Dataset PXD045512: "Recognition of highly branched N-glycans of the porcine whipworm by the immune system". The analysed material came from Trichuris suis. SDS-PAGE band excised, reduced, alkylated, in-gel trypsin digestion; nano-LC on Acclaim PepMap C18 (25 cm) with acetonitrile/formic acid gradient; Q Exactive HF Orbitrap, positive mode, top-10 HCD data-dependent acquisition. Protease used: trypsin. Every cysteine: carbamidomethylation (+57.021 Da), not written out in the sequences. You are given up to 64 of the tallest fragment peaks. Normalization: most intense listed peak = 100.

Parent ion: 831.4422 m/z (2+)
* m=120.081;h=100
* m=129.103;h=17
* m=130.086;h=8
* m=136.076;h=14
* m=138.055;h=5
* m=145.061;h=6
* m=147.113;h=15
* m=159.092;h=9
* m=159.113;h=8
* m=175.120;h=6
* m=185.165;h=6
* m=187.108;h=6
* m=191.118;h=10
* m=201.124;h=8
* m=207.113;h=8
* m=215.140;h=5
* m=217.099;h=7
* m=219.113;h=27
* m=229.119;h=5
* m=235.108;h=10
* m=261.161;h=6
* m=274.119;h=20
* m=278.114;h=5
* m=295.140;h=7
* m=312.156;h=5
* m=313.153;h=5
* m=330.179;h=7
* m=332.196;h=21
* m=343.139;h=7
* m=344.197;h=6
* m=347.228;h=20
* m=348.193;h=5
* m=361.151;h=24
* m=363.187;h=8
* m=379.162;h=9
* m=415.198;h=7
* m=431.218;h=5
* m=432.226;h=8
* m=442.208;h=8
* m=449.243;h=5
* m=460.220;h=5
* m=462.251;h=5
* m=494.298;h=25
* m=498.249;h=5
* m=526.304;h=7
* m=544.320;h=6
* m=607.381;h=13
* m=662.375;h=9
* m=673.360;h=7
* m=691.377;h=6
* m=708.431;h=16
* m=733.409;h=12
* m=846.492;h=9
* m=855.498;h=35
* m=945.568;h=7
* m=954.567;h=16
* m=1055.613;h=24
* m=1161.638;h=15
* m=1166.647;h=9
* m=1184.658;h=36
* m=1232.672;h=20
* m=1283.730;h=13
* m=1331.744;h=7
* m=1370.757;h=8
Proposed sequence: GSFSVETVFTLFSLK (99%)
Mods: none
Molecular formula: C79H120N16O23
Monoisotopic mass: 1660.8712 Da
Intensity explained: 64%
Bond coverage: 12 of 14
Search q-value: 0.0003
From protein: protein-serine/threonine phosphatase (M513_10499, A0A085MYE7)
Residues: 261-275
Protein's organism: Trichuris suis
Neutral mass: 1660.870 Da
Stretches of unproven order: G1-S2, S13-L14
Peak labels: 120.08 = imm(F), 129.10 = y1-H2O, 130.09 = y1-NH3, 145.06 = b2, 147.11 = y1, 159.11 = int(SV-CO), 187.11 = int(SV), 201.12 = int(TV), 207.11 = int(SF-CO), 215.14 = int(TL), 217.10 = int(SF-H2O), 229.12 = int(VE), 235.11 = int(SF), 261.16 = int(LF), 274.12 = b3-H2O, 330.18 = int(TVF-H2O), 347.23 = y3, 348.19 = int(TVF), 361.15 = b4-H2O, 379.16 = b4, 449.24 = int(TVFT), 460.22 = b5-H2O, 494.30 = y4, 607.38 = y5, 708.43 = y6, 855.50 = y7, 954.57 = y8, 1055.61 = y9, 1166.65 = y10-H2O, 1184.66 = y10, 1283.73 = y11, 1370.76 = y12
Apparently also in the isolation window: AFLVASEVLASLVSEK/2 at m/z 831.97, with 219.11 = b2, 332.20 = b3, 363.19 = y3, 662.38 = y6, 733.41 = y7, 846.49 = y8, 945.57 = y9, 1161.64 = y11, 1232.67 = y12, 1331.74 = y13